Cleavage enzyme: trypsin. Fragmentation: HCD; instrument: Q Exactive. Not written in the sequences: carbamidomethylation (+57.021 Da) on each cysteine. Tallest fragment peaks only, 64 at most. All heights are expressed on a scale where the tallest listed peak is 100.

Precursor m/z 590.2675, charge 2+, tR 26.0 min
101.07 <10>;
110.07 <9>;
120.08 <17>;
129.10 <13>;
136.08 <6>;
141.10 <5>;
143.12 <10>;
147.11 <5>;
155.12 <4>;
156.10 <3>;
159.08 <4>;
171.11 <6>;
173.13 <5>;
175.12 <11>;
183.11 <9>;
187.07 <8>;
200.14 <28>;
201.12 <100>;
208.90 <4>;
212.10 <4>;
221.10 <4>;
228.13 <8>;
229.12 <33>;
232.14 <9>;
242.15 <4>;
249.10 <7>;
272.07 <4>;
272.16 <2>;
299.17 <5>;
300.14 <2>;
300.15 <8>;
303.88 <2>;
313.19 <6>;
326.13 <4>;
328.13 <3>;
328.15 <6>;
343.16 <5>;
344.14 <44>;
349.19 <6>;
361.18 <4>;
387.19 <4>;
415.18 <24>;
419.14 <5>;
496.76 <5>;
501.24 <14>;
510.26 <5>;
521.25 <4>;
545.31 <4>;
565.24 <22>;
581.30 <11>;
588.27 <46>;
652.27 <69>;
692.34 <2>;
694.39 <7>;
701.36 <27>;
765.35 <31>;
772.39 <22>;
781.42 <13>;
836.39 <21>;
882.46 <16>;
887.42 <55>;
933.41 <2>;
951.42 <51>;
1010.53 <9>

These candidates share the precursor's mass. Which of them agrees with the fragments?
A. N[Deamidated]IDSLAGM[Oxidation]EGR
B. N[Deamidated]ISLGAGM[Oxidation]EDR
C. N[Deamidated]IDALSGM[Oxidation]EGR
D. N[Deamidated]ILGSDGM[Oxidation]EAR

(C)
b and y ions matched: 8 for A, 3 for B, 11 for C and 3 for D.

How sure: 0.98
Assigned peaks: 175.12 (y1), 232.14 (y2), 361.18 (y3), 565.24 (y5), 652.27 (y6), 765.35 (y7), 836.39 (y8), 951.42 (y9), 229.12 (b2), 344.14 (b3), 415.18 (b4), 501.24 (y5-CH4SO), 588.27 (y6-CH4SO), 701.36 (y7-CH4SO), 772.39 (y8-CH4SO), 887.42 (y9-CH4SO), 933.41 (y9-H2O), 326.13 (b3-H2O), 201.12 (a2), 387.19 (a4), 159.08 (int(DA-CO)), 187.07 (int(DA)), 272.16 (int(ALS)), 300.15 (int(IDA))